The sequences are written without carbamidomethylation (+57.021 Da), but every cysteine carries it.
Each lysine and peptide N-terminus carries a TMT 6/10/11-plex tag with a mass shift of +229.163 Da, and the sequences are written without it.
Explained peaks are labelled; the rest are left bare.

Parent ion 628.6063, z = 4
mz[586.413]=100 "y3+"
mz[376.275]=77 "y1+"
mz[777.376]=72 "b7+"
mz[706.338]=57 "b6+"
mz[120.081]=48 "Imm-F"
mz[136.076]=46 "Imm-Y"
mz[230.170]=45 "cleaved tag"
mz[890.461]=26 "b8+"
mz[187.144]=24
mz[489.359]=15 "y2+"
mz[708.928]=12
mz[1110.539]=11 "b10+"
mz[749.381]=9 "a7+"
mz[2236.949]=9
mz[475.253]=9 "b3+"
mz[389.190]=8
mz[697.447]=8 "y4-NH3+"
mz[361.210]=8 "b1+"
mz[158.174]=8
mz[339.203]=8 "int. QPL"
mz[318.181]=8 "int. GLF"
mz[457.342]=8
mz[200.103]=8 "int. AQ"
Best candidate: MGGSSGALYGLFLTAAAQPLK
Assignment confidence: 90%
Lower-ranked matches: n/a
PTMs: only the fixed ones | Calculated monoisotopic mass: 2510.3973 Da | Explained intensity: 89% | Backbone bonds with an ion: 9 of 20 | From protein: Triokinase/FMN cyclase (Tkfc, Q8VC30) | Location: 443-463 | Species: Mus musculus

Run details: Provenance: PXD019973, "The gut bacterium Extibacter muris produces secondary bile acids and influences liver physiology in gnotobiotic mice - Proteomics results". The origin of the sample is Mus musculus. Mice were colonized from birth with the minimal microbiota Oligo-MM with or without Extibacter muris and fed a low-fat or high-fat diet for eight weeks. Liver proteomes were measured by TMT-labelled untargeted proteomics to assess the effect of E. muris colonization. The sample: material: liver. Digestion protease: trypsin. The instrument was Q Exactive HF.